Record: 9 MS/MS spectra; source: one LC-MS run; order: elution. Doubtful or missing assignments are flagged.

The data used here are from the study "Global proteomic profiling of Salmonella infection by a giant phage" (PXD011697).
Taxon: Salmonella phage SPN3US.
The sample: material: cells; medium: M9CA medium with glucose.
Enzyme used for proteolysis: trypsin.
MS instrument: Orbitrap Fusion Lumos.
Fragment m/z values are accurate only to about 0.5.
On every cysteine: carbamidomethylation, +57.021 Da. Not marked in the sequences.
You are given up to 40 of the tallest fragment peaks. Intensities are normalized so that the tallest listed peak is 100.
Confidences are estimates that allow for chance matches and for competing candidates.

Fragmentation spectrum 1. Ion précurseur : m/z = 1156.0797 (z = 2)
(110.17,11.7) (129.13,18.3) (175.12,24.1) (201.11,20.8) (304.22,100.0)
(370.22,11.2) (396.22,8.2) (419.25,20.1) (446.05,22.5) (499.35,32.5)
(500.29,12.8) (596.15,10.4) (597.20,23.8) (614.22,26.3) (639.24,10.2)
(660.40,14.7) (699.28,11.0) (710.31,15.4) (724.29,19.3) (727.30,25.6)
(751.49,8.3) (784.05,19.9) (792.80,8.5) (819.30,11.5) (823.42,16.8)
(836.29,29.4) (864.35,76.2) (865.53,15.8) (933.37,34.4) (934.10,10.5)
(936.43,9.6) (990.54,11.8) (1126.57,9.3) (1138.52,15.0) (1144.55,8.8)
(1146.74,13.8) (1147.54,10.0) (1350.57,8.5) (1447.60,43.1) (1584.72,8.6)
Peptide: AEMNPALHPGQSAAIYLKDER
Assignment confidence: 0.99
Mass error: +0.9 ppm
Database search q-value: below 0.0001
Peak assignments:
110.17  imm(H)
175.12  y1
201.11  b2
304.22  y2 or a3
419.25  y3
446.05  b4
596.15  b6-18
597.20  b6-17
614.22  b6
660.40  y5
699.28  a7
710.31  b7-17
724.29  y13^2+
727.30  b7
784.05  y14-18^2+
792.80  y14^2+
823.42  y6
864.35  b8
865.53  b8 isotope
933.37  y17^2+ or a9
936.43  y7
990.54  y8-17 or y18^2+
1350.57  y12
1447.60  y13
1584.72  y14

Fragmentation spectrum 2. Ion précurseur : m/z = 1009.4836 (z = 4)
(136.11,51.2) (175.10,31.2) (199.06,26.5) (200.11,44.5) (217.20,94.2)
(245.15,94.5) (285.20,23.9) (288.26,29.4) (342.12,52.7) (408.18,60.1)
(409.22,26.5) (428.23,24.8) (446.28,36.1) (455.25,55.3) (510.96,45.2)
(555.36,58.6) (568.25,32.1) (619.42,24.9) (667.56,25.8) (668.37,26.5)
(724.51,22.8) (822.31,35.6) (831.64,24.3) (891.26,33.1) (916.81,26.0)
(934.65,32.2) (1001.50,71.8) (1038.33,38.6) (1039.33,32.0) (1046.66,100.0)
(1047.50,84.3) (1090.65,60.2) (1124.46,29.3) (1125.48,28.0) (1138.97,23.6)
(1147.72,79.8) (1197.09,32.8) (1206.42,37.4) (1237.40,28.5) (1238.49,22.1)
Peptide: YPTAGSSSASEAQPFYVNSPYGITLAHNGNLTNAHELR
Assignment confidence: 0.60
Peak assignments:
136.11  imm(Y)
175.10  y1
288.26  y2
619.42  b13^2+
822.31  b9
1038.33  b11
1039.33  b11 isotope
1124.46  y10
1237.40  b13

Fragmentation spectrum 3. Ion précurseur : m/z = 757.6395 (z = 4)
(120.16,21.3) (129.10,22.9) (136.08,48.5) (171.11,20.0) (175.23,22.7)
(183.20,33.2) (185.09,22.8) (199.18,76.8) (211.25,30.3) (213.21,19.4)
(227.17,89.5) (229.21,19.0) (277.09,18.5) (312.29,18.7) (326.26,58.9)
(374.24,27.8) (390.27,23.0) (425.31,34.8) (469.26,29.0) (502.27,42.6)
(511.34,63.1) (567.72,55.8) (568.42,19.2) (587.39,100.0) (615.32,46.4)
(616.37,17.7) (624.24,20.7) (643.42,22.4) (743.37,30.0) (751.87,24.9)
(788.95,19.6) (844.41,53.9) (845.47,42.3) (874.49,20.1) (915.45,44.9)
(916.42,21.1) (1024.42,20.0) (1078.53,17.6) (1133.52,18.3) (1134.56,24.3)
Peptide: LLVVIGPCSIHDLNAAM(ox)EYATQLQAQR
Assignment confidence: 0.90
Mass error: -0.9 ppm
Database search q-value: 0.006
Peak assignments:
136.08  imm(Y)
175.23  y1
199.18  a2
213.21  b4^2+
227.17  b2
326.26  b3
374.24  y3
425.31  b4
502.27  y4
615.32  y5
616.37  y5 isotope
743.37  y6
844.41  y7
915.45  y8
916.42  y8 isotope
1078.53  y9
1134.56  b21-17^2+ or b21-18^2+

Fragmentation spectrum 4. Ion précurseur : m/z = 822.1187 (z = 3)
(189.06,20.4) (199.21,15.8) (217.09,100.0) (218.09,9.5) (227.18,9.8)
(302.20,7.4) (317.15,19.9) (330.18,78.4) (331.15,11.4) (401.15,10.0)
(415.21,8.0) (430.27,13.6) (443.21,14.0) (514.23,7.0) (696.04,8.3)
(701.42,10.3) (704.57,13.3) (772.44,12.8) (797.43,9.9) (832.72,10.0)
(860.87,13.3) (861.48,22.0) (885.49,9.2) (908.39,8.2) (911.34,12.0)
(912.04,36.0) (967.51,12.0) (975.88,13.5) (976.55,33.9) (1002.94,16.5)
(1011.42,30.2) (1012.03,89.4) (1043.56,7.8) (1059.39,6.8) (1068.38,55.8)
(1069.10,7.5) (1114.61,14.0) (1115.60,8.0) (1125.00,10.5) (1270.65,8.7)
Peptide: SEIIAETGAGQHGVASALASALLGLK
Assignment confidence: 0.99
Mass error: +0.4 ppm
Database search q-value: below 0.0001
Peak assignments:
189.06  a2
217.09  b2
302.20  a3
317.15  y3
330.18  b3
401.15  b8^2+
415.21  a4
430.27  y4
443.21  b4
514.23  b5
701.42  y7
704.57  y15^2+
772.44  y8
797.43  y17^2+
832.72  y18^2+
861.48  y19^2+
885.49  y9
911.34  y20^2+ or b10-18
967.51  y21-17^2+ or y21-18^2+
975.88  y21^2+
1012.03  y22^2+
1043.56  y11
1068.38  y23^2+
1114.61  y12
1125.00  y24^2+
1270.65  y14

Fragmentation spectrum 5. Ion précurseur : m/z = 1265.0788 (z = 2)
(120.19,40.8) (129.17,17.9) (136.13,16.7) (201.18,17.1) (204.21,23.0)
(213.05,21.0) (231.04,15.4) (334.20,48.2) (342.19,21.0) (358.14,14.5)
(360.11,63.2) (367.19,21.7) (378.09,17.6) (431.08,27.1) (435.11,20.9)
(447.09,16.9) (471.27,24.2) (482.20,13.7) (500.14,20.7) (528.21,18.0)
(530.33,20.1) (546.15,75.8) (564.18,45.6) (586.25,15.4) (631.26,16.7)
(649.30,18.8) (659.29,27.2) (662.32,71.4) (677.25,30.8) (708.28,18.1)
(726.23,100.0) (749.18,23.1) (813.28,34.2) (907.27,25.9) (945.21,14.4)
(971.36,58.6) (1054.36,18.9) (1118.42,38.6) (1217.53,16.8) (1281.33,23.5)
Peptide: ETFADIGQTLATYFGTSPM(ox)DYGK
Assignment confidence: 0.99
Mass error: +0.5 ppm
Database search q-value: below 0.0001
Peak assignments:
120.19  imm(F)
136.13  imm(Y)
204.21  y2
213.05  b2-18
231.04  b2
360.11  b3-18
367.19  y3
378.09  b3
431.08  b4-18
482.20  y4
546.15  b5-18
564.18  b5
649.30  a6
659.29  b6-18
677.25  b6
708.28  y6-18
726.23  y6
813.28  y7
971.36  y9
1118.42  y10

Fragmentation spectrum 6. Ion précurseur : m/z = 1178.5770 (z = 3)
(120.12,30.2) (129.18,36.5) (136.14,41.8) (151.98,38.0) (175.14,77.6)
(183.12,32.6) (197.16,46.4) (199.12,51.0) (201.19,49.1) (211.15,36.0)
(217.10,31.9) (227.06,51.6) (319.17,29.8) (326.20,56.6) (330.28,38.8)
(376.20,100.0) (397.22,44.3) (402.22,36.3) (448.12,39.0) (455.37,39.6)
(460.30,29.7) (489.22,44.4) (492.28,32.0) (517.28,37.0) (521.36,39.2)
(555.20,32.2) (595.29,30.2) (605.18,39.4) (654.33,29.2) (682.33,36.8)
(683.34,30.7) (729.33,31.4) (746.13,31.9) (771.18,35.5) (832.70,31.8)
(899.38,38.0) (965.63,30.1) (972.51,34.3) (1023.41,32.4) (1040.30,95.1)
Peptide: LIVLGGPAMNIGLGGGAASSMASGQSDADLDFASVQR
Assignment confidence: 0.45
Runners-up: IFAQLNLHAAEVEGDSFHRYTRPEM(ox)DMAIR (0.10)
The evidence is split between these peptides.
Peak assignments (best match):
120.12  imm(F)
175.14  y1
199.12  a2
227.06  b2
326.20  b3
402.22  y3
489.22  y4
654.33  b14^2+
899.38  y17^2+

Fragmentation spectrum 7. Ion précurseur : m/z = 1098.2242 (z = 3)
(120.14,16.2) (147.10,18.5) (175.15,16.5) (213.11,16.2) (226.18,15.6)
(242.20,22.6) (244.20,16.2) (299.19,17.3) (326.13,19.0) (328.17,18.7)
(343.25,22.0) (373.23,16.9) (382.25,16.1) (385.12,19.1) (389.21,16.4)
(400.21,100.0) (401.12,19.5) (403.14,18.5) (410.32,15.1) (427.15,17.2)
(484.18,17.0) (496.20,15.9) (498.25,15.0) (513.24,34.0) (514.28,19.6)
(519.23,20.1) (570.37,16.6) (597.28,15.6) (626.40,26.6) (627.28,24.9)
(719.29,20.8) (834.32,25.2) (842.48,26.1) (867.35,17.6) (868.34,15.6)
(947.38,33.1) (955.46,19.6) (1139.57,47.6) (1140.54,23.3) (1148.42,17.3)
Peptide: GVSFFNSVGGNVVAQVTGM(ox)GDNPSLSELIGPVK
Assignment confidence: 0.90
Mass error: +1.9 ppm
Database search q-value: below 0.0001
Peak assignments:
120.14  imm(F)
147.10  y1
226.18  b3-18
244.20  b3
326.13  y3-17
343.25  y3
373.23  b4-18
382.25  y4-18
400.21  y4
401.12  y4 isotope
496.20  y5-17
513.24  y5
570.37  y11^2+
626.40  y6
842.48  y8
955.46  y9
1139.57  y11
1140.54  y11 isotope
1148.42  b12-17

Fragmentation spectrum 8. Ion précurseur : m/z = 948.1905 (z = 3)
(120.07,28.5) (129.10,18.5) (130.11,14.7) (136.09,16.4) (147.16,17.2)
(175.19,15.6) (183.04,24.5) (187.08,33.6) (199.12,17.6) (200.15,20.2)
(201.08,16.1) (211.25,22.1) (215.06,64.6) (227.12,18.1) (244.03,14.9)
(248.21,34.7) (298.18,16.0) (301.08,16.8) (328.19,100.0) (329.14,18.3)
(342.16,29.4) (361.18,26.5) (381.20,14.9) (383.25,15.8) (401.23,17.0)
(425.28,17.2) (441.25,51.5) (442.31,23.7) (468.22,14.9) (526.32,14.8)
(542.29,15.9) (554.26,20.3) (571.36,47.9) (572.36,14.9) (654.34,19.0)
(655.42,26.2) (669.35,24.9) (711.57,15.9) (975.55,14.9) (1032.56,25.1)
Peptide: DVLLLDVTPLSLGIETMGGVM(ox)TPLITK
Assignment confidence: 0.90
Mass error: +0.5 ppm
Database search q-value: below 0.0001
Peak assignments:
129.10  y1-18
147.16  y1
187.08  a2
215.06  b2
248.21  y2
328.19  b3
361.18  y3
441.25  b4
526.32  a5
554.26  b5
571.36  y5
572.36  y5 isotope
654.34  y6-18
655.42  y6-17
669.35  b6
975.55  y9
1032.56  y10

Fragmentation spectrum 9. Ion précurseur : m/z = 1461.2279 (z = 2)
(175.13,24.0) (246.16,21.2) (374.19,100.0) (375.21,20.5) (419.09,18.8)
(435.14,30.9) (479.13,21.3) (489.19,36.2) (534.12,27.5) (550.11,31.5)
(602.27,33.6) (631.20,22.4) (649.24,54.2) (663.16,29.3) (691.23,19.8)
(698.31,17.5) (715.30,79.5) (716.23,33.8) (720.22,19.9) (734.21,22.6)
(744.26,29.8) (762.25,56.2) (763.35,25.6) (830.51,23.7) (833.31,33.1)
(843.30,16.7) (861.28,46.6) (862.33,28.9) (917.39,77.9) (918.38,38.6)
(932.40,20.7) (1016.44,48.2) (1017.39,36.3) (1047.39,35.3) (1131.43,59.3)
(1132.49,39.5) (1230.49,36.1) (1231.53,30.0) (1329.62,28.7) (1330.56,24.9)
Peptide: VLDDTM(ox)AVADILTSMVVDVSDLLDQAR
Assignment confidence: 0.99
Mass error: +0.1 ppm
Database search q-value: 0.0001
Peak assignments:
175.13  y1
246.16  y2
374.19  y3
375.21  y3 isotope
489.19  y4
602.27  y5
663.16  a6
691.23  b6
698.31  y6-17
715.30  y6
716.23  y6 isotope
734.21  a7
744.26  b7-18
762.25  b7
763.35  b7 isotope
830.51  y7
833.31  a8
843.30  b8-18
861.28  b8
862.33  b8 isotope
917.39  y8
918.38  y8 isotope
932.40  b9
1016.44  y9
1017.39  y9 isotope
1047.39  b10
1131.43  y10
1132.49  y10 isotope
1230.49  y11
1231.53  y11 isotope
1329.62  y12
1330.56  y12 isotope